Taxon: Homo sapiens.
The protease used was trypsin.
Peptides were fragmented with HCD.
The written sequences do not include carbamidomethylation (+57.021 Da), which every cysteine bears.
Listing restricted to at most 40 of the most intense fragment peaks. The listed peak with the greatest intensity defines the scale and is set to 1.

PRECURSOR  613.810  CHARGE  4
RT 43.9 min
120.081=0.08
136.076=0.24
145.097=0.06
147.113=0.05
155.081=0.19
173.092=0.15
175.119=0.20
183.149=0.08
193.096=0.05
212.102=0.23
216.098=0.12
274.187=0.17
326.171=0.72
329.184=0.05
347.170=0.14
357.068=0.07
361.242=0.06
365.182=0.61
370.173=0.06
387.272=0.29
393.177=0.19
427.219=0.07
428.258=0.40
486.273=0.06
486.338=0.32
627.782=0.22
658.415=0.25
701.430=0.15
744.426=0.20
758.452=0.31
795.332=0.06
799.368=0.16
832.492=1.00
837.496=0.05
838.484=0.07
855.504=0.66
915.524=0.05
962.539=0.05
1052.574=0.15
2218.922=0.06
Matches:
1. RGEQ[Deamidated]ADHFTQTPLDPGSQVLVR (prob. 80%)
2. RGEQADHFTQ[Deamidated]TPLDPGSQVLVR (prob. 5%)
Protein's organism: Homo sapiens
Explained peaks (top candidate): 175.119 (y1) | 274.187 (y2) | 387.272 (y3) | 486.338 (y4) | 701.430 (y6) | 758.452 (y7) | 855.504 (y8) | 428.258 (y8 2+) | 795.332 (b7) | 799.368 (b14 2+) | 837.496 (y8-H2O) | 838.484 (y8-NH3) | 627.782 (b11-H2O 2+) | 326.171 (int. PLD) | 370.173 (int. PGSQ) | 427.219 (int. TPLD) | 120.081 (Imm-F)